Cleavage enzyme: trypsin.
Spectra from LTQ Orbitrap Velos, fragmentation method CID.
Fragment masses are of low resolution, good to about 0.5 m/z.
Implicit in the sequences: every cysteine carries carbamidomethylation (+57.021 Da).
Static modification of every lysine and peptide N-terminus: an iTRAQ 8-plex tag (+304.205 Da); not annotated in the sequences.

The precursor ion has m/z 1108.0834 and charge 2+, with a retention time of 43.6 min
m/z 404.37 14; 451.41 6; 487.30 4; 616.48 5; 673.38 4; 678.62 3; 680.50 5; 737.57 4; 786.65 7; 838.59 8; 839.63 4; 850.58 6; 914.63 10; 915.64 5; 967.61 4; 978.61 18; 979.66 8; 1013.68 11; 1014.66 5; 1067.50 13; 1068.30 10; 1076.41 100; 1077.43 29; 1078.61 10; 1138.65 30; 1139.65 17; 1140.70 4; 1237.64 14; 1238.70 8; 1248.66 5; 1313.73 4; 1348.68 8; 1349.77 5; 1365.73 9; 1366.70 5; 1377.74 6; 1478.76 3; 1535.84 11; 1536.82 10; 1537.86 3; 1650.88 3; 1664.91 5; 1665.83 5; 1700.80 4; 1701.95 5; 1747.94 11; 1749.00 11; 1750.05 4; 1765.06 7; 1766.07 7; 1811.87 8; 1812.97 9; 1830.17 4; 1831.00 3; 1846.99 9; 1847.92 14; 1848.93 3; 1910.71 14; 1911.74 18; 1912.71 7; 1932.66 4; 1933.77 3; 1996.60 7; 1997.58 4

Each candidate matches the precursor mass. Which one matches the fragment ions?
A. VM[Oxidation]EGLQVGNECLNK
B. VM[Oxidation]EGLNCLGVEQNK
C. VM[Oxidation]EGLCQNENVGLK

Answer: A (VM[Oxidation]EGLQVGNECLNK).

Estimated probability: 99%
Fragment matches:
1138.65 → y7
978.61 → b6
1139.65 → y7+i
404.37 → b1
1237.64 → y8
1749.00 → b13-NH3+i
1747.94 → b13-NH3
1535.84 → y11
1536.82 → y11+i
1812.97 → y13+i
1365.73 → y9
1348.68 → y9-NH3
1811.87 → y13
838.59 → y4
1238.70 → y8+i
979.66 → b6+i
1766.07 → b13+i
1765.06 → b13
1377.74 → b10
451.41 → y1
850.58 → b5
680.50 → b3
1664.91 → y12
1366.70 → y9+i
1665.83 → y12+i
1248.66 → b9
967.61 → y5
839.63 → y4+i
737.57 → b4
1650.88 → b12
1478.76 → y10
678.62 → y3